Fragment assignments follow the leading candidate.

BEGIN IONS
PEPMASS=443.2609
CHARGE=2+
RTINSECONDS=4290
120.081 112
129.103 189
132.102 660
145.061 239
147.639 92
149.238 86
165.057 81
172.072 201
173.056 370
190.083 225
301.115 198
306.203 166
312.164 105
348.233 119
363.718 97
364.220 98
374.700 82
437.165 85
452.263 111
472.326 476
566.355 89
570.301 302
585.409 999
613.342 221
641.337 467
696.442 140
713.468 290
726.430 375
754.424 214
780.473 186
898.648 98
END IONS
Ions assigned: y1 +L at 132.102, y4 +RAL at 472.326, y5 +L at 585.409, y6 +Q at 713.468, b2 +DG at 173.056, b3 +Q at 301.115, b5 +LR at 570.301, b6 +A at 641.337, b7 +L at 754.424, y6-NH3 at 696.442, b6-H2O²⁺ at 312.164, a2 at 145.061, a6 at 613.342, a7 at 726.430
First choice: DGQLRALL
Assignment confidence: 99%
Precursor error: -0.8 ppm; Intensity explained: 70%; Cleavages seen: 6 of 7; Precursor neutral mass: 884.507 Da

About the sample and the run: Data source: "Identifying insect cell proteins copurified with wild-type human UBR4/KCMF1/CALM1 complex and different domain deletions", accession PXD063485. The sample was taken from Trichoplusia ni. Sample conditions: strain: High Five cells; material: purified recombinant human UBR4/KCMF1/CALM1 complex with copurified insect proteins; extract: HisTrap affinity and size-exclusion purification. The peptides result from digestion with Asp-N. Run on Orbitrap Exploris 480, fragmented with HCD.